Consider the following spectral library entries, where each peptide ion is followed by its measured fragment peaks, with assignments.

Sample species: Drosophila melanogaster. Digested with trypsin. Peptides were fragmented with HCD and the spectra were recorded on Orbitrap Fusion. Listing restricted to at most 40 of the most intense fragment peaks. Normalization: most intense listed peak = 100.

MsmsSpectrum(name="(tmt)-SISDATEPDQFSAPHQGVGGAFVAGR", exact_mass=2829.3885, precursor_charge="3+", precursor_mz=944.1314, ms2={120.081: (12, "Imm-F"), 166.061: 10, 175.119: (9, "y1"), 207.124: (15, "int(PH-CO)"), 213.087: (17, "int(PD)"), 230.113: 18, 230.170: (17, "cleaved tag"), 235.119: (44, "int(PH)"), 266.124: (8, "int(HQ)"), 303.177: (8, "y3"), 317.202: (19, "b1"), 341.145: (35, "int(PDQ)"), 363.177: (9, "int(PHQ)"), 402.245: (6, "y4"), 402.291: (8, "a2"), 430.286: (15, "b2"), 517.318: (10, "b3"), 560.785: 7, 578.304: (10, "y12++"), 632.345: (65, "b4"), 677.372: (7, "y7"), 703.382: (34, "b5"), 734.394: (31, "y8"), 776.434: (7, "a6"), 786.419: (14, "b6-H2O"), 804.430: (37, "b6"), 833.463: (10, "y9"), 890.484: (63, "y10"), 905.477: (17, "a7"), 915.462: (19, "b7-H2O"), 933.472: (100, "b7"), 1001.516: (19, "y11-NH3"), 1018.542: (42, "y11"), 1145.551: (22, "b9"), 1155.600: (16, "y12"), 1252.653: (43, "y13"), 1273.609: (9, "b10"), 1323.691: (7, "y14"), 1410.723: (10, "y15"), 1411.725: (11, "y15 iso1")})
Confidence in the match: 90%